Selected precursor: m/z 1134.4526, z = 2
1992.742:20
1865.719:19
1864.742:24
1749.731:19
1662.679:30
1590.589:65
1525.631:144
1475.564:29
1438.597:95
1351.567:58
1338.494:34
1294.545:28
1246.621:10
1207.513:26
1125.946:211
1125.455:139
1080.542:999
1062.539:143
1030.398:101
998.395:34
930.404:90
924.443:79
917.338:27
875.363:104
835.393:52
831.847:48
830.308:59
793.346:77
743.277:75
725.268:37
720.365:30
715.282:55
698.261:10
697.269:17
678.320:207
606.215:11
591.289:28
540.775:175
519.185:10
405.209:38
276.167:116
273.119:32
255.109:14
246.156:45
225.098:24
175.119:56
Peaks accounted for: 175.12 [y1] | 225.10 [int SH] | 255.11 [b3-18] | 273.12 [b3] | 276.17 [y2] | 405.21 [y3] | 519.19 [b5] | 591.29 [y4] | 606.22 [b6] | 678.32 [y5] | 715.28 [a7] | 725.27 [b7-18] | 743.28 [b7] | 793.35 [y6] | 830.31 [b8] | 831.85 [y14^2] | 875.36 [y15^2] | 917.34 [b9] | 930.40 [y7] | 998.40 [y17^2] | 1125.46 [precursor-18^2] | 1125.95 [precursor-17^2] | 1207.51 [y9] | 1294.55 [y10] | 1338.49 [b13] | 1351.57 [y11] | 1438.60 [y12] | 1475.56 [b14] | 1525.63 [y13] | 1590.59 [b15] | 1662.68 [y14] | 1749.73 [y15] | 1864.74 [y16] | 1992.74 [b18]
Plausible peptides:
1) GSQMDSHSSGSNYHDSWETR 0.99
Molecular formula: C91H130N30O37S
Monoisotopic mass: 2266.8934 Da
Share of listed intensity explained: 55%
Source protein: Zinc finger CCCH domain-containing protein 13 (Zc3h13, E9Q784)
Position in protein: 641-660
Protein's organism: Mus musculus

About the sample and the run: Species of origin: Mus musculus. Sample conditions: material: nuclear extract; extract: GFP-trap immunoprecipitate. Proteolysis was carried out with trypsin. The peptide ions were fragmented by HCD; the mass spectrometer was Q Exactive HF-X.